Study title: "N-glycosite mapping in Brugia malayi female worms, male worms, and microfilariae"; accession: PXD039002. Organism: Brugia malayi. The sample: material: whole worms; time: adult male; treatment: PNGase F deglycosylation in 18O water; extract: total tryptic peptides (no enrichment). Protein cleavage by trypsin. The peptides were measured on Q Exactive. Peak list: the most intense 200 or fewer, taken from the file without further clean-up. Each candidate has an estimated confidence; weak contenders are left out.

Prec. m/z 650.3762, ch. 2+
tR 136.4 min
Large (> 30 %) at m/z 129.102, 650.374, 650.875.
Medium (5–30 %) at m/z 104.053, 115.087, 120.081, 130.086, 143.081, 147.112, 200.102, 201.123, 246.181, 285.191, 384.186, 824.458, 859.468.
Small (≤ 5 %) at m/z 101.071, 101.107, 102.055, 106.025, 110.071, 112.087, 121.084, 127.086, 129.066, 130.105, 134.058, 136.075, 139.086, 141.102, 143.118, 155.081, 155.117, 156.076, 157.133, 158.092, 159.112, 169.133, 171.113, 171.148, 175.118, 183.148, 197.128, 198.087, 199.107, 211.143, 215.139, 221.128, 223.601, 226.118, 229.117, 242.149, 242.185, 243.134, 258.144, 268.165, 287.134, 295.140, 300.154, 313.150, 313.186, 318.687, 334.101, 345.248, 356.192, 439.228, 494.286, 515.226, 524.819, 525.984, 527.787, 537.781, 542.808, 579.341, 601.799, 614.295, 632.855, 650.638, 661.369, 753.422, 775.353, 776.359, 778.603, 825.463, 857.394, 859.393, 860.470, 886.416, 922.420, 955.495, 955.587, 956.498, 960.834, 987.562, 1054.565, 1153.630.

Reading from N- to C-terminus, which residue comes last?
That is lysine (K).

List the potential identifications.
  AAGLKPTNAMVVK (confidence 99%)

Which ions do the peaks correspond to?
- 101.11: immonium K
- 104.05: immonium M
- 115.09: a2
- 129.10: y1-H2O
- 130.09: y1-NH3
- 130.11: y1-H2O 13C
- 143.08: b2
- 147.11: y1
- 200.10: b3
- 242.15: AGL internal
- 246.18: y2
- 285.19: a4
- 287.13: TNA internal
- 295.14: PTN-H2O internal
- 313.15: PTN internal
- 313.19: b4
- 345.25: y3
- 384.19: PTNA internal
- 494.29: y9²⁺
- 515.23: PTNAM internal
- 527.79: b11²⁺
- 579.34: y11²⁺
- 614.30: PTNAMV internal
- 650.37: p²⁺
- 650.88: p²⁺ 13C
- 661.37: y6
- 753.42: b8
- 824.46: b9
- 825.46: b9 13C
- 859.47: y8
- 860.47: y8 13C
- 955.50: b10
- 956.50: b10 13C
- 987.56: y9
- 1054.57: b11
- 1153.63: b12

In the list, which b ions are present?
b2, b3, b4, b8, b9, b10, b11 and b12.

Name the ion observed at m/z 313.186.
It is b4 at m/z 313.186: the first 4 residues (AAGL), charge 1+.

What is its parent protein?
BMA-MLC-3 (bma-mlc-3, A0A0I9N6H9), residues 33 to 45.

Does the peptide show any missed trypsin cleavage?
It has none.